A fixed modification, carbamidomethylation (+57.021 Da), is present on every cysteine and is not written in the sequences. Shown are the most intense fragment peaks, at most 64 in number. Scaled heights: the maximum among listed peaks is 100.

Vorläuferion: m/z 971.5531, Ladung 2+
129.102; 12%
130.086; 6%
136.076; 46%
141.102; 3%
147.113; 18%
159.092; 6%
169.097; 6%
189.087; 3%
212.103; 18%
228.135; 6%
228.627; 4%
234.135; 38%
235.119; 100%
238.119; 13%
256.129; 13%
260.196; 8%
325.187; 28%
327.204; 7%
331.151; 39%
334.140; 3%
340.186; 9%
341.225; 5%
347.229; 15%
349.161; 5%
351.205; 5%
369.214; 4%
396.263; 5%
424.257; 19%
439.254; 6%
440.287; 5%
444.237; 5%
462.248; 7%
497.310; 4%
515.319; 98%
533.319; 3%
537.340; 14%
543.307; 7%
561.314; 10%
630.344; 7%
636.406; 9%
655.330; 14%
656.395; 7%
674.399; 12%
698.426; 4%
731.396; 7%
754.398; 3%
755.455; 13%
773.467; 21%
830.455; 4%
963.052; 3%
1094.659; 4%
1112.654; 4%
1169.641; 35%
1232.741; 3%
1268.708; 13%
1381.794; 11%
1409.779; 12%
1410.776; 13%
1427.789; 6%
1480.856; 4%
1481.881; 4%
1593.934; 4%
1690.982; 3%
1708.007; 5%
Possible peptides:
1) HPNLVIVPLEVTDPASIK (prob. 99%)
Chemical formula: C89H148N22O26 | Precursor error: -1.0 ppm | Intensity explained: 82% | Backbone bonds with an ion: 13 of 17 | Stretches of unproven order: H1-P2, P8-E10, P14-A15
Assignments:
129.102	y1-H2O
130.086	y1-NH3
141.102	int(PA-CO)
147.113	y1
169.097	int(PA)
212.103	int(PN)
228.135	int(NL)
235.119	b2
238.119	int(PAS-H2O)
256.129	int(PAS)
260.196	y2
325.187	int(PNL)
327.204	int(NLV)
331.151	b3-H2O
340.186	int(PLE)
347.229	y3
349.161	b3
369.214	int(PASI)
424.257	int(PNLV)
439.254	int(VPLE)
440.287	int(NLVI)
444.237	b4-H2O
462.248	b4
497.310	y5-H2O
515.319	y5
533.319	a5
537.340	int(PNLVI)
543.307	b5-H2O
561.314	b5
630.344	y6
636.406	int(PNLVIV)
655.330	int(PLEVTD)
674.399	b6
731.396	y7
755.455	b7-H2O
773.467	b7
830.455	y8
1112.654	b10
1169.641	y11
1268.708	y12
1381.794	y13
1409.779	b13-H2O
1410.776	b13-NH3
1427.789	b13
1480.856	y14
1593.934	y15

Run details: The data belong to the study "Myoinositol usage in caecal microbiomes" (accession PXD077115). Sampled organism(s): Gallus gallus. The sample: material: enrichment culture cell pellet from caecal digesta; treatment: 13C-labelled myo-inositol, 1 mM; dose: 1 mM; time: 8 hour incubation; medium: anaerobic minimal medium, 39 °C. The digesting enzyme was trypsin. MS2 spectra: HCD, acquired on Q Exactive HF.